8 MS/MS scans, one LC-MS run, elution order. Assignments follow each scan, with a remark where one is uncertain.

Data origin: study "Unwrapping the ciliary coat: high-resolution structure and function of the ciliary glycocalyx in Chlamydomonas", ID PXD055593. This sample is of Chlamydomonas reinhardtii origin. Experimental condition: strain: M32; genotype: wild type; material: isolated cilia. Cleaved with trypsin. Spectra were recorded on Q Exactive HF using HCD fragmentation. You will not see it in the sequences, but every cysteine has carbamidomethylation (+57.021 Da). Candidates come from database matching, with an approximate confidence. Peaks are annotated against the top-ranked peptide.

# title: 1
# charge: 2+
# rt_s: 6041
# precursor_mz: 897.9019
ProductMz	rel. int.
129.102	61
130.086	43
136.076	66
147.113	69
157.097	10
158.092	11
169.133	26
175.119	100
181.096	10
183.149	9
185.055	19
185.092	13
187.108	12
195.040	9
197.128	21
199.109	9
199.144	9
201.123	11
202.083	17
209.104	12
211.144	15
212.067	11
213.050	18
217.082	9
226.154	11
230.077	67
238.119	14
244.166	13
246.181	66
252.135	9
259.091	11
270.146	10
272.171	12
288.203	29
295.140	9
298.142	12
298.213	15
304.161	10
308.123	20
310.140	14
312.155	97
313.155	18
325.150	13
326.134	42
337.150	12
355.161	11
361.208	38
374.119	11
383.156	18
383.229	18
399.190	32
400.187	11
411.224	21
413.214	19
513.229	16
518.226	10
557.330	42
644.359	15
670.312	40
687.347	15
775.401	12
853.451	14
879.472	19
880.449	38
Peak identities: nothing assigned
Top hit: unknown

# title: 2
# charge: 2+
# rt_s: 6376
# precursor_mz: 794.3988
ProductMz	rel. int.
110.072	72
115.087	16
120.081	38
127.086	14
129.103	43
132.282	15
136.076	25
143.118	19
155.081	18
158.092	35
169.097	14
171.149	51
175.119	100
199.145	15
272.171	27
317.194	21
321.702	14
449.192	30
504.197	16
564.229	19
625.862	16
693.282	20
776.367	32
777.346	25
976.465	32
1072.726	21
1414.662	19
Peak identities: y1 = 175.119 | y4 = 449.192 | y5 = 564.229 | y9 = 976.465 | b2 = 199.145 | y1-NH3 = 158.092 | a2 = 171.149
Top hit: VVEGLNGELLDGCGR (0.75); or none of these (0.25)

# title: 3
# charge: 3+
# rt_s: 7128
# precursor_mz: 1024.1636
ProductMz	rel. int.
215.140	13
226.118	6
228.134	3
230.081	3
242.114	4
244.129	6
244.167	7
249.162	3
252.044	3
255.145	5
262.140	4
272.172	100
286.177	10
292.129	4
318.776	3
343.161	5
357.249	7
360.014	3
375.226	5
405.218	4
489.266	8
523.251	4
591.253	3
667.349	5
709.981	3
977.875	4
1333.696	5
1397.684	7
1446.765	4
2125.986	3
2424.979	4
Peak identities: y2 = 272.172 | y11 = 1333.696 | y11²⁺ = 667.349 | y2-NH3 = 255.145 | internal TL = 215.140 | internal LN = 228.134 | internal GSF = 292.129
Top hit: MQADNELNGTGSFAPSNM[+15.9949]GDPRFKTLPR at M+3 (0.20); or M[+15.9949]QADNELNGTGSFAPSNMGDPRFKTLPR at M+3 (0.10); or none of these (0.70)

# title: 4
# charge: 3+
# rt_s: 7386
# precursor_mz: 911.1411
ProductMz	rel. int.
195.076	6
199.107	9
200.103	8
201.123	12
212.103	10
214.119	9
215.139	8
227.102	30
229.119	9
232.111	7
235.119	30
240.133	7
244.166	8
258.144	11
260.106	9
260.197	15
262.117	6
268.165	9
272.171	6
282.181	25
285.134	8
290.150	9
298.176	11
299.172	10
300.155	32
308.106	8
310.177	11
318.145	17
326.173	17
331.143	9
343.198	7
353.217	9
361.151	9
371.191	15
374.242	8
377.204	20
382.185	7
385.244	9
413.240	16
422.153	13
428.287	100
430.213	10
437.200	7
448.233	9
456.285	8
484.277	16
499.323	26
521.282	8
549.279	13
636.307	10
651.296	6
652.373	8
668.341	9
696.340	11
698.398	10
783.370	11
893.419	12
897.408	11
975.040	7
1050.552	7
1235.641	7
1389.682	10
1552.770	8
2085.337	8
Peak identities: y3 = 377.204 | y5 = 636.307 | y6 = 783.370 | y7 = 897.408 | b2 = 201.123 | b5 = 549.279 | b6 = 696.340 | b9 = 1050.552 | y2-H2O = 258.144 | a5 = 521.282
Top hit: LSNPHFKPEVAAQTTLVNFCVTEK at M+1 (0.85); or none of these (0.15)
Formula: C122H192N32O37S
Share of listed intensity explained: 14%
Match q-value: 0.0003

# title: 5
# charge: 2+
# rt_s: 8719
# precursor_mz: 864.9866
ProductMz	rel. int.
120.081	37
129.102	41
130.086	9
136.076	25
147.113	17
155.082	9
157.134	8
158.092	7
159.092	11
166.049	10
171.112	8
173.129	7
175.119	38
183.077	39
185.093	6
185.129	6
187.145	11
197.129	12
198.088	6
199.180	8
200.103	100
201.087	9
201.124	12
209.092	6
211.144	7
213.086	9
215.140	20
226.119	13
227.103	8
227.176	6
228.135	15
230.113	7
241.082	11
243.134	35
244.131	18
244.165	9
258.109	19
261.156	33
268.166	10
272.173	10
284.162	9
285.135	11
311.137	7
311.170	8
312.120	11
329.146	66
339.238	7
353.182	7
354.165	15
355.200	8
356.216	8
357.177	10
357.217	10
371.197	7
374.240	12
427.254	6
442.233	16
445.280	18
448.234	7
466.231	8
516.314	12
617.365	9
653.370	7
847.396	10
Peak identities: y1 = 147.113 | y2 = 261.156 | y3 = 374.240 | y4 = 445.280 | y5 = 516.314 | y6 = 617.365 | b2 = 200.103 | b3 = 329.146 | b4 = 442.233 | y1-H2O = 129.102 | y1-NH3 = 130.086 | y2-NH3 = 244.131 | y3-NH3 = 357.217 | b2-NH3 = 183.077 | b3-H2O = 311.137 | b3-NH3 = 312.120 | internal ELL = 356.216 | internal EVQ = 357.177
Top hit: AQELLEVQSLTAAINK at M+1 (0.98)
Formula: C75H130N20O26
Share of listed intensity explained: 45%
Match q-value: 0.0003
Organism: Chlamydomonas reinhardtii

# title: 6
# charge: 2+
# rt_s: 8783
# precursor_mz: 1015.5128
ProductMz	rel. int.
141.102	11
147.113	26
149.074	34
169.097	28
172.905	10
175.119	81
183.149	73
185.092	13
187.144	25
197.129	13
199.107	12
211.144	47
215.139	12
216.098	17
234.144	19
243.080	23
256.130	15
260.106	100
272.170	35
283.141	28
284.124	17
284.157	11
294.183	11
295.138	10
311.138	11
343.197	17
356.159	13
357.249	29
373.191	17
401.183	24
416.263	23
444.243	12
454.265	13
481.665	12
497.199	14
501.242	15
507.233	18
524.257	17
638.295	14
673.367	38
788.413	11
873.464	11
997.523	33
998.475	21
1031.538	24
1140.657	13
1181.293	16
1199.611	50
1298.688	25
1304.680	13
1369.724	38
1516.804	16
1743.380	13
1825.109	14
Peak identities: y1 = 175.119 | y4 = 524.257 | y5 = 638.295 | y10 = 1199.611 | y11 = 1298.688 | y12 = 1369.724 | y13 = 1516.804 | y4-NH3 = 507.233 | b4-H2O = 311.138 | b6-NH3 = 497.199 | internal SPA = 256.130 | internal PAN = 283.141 | internal PANFA = 501.242
Top hit: SGSPANFAVYTALLNPHDR (0.90)
Formula: C90H136N26O28
Share of listed intensity explained: 27%
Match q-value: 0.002
Organism: Chlamydomonas reinhardtii

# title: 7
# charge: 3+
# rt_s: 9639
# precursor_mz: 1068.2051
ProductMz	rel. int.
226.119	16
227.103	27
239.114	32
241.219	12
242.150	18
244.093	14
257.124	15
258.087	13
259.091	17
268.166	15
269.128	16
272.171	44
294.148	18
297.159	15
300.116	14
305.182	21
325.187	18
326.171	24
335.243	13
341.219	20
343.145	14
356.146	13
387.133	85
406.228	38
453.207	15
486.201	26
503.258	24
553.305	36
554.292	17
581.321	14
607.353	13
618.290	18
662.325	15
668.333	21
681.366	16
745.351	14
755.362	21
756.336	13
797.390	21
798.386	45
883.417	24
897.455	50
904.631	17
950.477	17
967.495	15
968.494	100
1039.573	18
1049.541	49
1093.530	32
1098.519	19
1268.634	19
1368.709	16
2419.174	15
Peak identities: y4 = 503.258 | y5 = 618.290 | y9 = 1098.519 | y11 = 1268.634 | b2 = 239.114 | b6 = 607.353 | b10 = 1093.530
Top hit: HTVVGLPEEMPDTNSQVVVAFYVADAQER at M+1 (0.70); or HTVVGLPEEMPDTN[+0.9840]SQVVVAFYVADAQER (0.05); or none of these (0.25)

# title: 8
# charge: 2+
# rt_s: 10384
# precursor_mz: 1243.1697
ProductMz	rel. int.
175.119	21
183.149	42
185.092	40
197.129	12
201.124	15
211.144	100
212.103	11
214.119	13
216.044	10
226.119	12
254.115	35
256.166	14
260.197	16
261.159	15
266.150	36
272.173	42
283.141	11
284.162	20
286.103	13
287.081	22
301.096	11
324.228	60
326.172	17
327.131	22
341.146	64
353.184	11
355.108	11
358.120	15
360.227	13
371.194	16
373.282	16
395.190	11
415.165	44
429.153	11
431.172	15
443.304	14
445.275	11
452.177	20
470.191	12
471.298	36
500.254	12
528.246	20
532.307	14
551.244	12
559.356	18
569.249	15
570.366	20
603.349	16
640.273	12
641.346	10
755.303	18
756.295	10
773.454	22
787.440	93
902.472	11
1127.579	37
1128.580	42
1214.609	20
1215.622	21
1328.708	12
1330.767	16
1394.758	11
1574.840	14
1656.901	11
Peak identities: y2 = 260.197 | y3 = 373.282 | y7 = 787.440 | y8 = 902.472 | y11 = 1127.579 | y12 = 1214.609 | b3-H2O = 286.103 | b5-H2O = 470.191 | y11+i = 1128.580 | y12+i = 1215.622
Top hit: ESSPSVPLIFVLSPGADPMADLLK at M+2 (0.90)
Formula: C113H183N25O35S
Share of listed intensity explained: 20%
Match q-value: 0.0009
Organism: Chlamydomonas reinhardtii